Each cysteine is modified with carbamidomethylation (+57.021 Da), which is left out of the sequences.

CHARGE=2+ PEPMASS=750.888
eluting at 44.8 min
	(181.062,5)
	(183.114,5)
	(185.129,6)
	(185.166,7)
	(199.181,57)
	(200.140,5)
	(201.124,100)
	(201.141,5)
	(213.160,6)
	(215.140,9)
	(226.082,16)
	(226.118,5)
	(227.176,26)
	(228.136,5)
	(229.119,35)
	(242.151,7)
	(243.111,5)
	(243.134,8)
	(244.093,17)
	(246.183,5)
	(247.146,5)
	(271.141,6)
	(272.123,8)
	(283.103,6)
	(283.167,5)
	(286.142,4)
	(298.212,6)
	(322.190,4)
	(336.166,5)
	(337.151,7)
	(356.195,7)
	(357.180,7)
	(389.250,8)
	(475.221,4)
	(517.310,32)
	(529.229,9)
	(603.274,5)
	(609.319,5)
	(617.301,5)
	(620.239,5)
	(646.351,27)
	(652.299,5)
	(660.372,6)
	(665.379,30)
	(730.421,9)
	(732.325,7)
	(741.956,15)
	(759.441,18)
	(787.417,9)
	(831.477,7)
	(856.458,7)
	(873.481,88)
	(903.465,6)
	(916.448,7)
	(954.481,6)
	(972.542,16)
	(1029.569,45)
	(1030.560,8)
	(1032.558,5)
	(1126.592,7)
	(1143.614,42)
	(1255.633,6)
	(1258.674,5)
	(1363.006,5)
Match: DLENGVNLEQTIR (99%)
Modified residues: none
Bonds covered: 9 of 12
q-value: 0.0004
Precursor neutral mass: 1499.761 Da
Cleavage: one end was not made by the enzyme
Peak labels: y3 +TIR = 389.250 | y4 +Q = 517.310 | y5 +E = 646.351 | y6 +L = 759.441 | y7 +N = 873.481 | y8 +V = 972.542 | y9 +G = 1029.569 | y10 +N = 1143.614 | b2 +DL = 229.119 | b5 +ENG = 529.229 | y7-NH3 = 856.458 | y10-NH3 = 1126.592 | y11-NH3 = 1255.633 | a2 = 201.124 | int. NL-CO = 200.140 | int. TI = 215.140 | int. EN-H2O = 226.082 | int. NL = 228.136 | int. LE = 243.134 | int. EN = 244.093 | int. NGV = 271.141 | int. LEN = 357.180

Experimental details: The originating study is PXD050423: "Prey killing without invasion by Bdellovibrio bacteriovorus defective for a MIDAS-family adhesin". Proteomics of empty E. coli prey bdelloplasts left after predation by a Bdellovibrio bacteriovorus mutant lacking the MIDAS adhesin gene bd0875. The aim was to show that predator proteins secreted during failed invasion remain in the dead prey. A single enriched sample was analysed. Protein digestion was performed with trypsin. Instrument = Q Exactive; fragmentation = HCD.